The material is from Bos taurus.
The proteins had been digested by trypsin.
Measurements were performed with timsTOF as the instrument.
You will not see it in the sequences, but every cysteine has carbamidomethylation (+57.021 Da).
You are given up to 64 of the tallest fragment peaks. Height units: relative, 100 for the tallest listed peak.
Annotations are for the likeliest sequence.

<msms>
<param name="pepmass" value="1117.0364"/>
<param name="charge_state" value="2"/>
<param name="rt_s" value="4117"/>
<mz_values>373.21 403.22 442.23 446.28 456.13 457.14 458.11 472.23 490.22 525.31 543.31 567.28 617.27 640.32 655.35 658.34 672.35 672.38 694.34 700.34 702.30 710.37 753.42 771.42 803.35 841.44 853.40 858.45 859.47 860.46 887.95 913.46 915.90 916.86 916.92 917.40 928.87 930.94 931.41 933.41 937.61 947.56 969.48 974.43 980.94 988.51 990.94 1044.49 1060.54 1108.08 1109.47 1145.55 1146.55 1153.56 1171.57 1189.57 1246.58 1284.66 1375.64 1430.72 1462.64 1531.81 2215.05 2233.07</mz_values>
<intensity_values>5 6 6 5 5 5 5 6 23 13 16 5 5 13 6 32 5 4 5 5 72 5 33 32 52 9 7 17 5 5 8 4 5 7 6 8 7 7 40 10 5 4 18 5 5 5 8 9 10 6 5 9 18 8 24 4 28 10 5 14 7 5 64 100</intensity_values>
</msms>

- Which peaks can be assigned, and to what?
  [(373.21, "b4"), (490.22, "y4"), (525.31, "b6-H2O"), (543.31, "b6"), (640.32, "b7-H2O"), (658.34, "b7"), (702.30, "y6"), (753.42, "b8-H2O"), (771.42, "b8"), (803.35, "y7"), (858.45, "b9"), (930.94, "y17(2+)"), (931.41, "y8"), (969.48, "b10-H2O"), (1044.49, "y9"), (1145.55, "y10"), (1171.57, "b12-H2O"), (1189.57, "b12"), (1246.58, "y11"), (1284.66, "b13-H2O"), (1375.64, "y12"), (1430.72, "b14"), (1462.64, "y13"), (1531.81, "b15"), (2233.07, "p")]

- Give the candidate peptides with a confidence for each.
  * SATIVADLSETTIQTPDGEER (prob. 99%)

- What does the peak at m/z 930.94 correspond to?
  m/z 930.94 is due to y17(2+), that is, the last 17 residues (VADLSETTIQTPDGEER), charge 2+.

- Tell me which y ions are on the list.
  y4, y6, y7, y8, y9, y10, y11, y12, y13 and y17.

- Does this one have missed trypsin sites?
  No missed sites.

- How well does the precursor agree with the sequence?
  The error is -7.8 ppm, given a calculated m/z of 1117.0452.